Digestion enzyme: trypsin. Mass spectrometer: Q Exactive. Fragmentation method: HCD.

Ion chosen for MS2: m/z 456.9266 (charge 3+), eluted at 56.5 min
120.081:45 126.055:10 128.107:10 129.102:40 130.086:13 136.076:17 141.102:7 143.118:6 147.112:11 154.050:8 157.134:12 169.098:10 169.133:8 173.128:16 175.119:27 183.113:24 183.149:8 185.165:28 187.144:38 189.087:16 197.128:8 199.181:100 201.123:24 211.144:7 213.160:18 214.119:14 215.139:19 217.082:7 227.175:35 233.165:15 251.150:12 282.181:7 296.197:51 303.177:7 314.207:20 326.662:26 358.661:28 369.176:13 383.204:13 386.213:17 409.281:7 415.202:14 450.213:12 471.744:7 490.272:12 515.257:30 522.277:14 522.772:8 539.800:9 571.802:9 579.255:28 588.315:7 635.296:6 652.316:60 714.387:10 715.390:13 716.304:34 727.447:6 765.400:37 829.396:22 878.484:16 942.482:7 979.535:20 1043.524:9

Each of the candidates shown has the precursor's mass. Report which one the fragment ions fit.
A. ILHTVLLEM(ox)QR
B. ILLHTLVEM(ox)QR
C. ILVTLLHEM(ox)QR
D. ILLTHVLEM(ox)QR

Choose C, ILVTLLHEM(ox)QR. b and y ions matched: 6 for A, 7 for B, 12 for C and 7 for D.

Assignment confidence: almost certain, 99%
Labelled peaks: y1 = 175.119, a2 = 199.181, b2 = 227.175, internal LVT-H2O = 296.197, y2 = 303.177, internal LVT = 314.207, y5-CH4SO(2+) = 326.662, y5(2+) = 358.661, y6-CH4SO(2+) = 383.204, y3-CH4SO = 386.213, b4-H2O = 409.281, y6(2+) = 415.202, y3 = 450.213, y7(2+) = 471.744, y4-CH4SO = 515.257, y9-CH4SO(2+) = 539.800, y9(2+) = 571.802, y4 = 579.255, y5-CH4SO = 652.316, y6-CH4SO = 765.400, y6 = 829.396, y7-CH4SO = 878.484, y7 = 942.482, y8-CH4SO = 979.535, y8 = 1043.524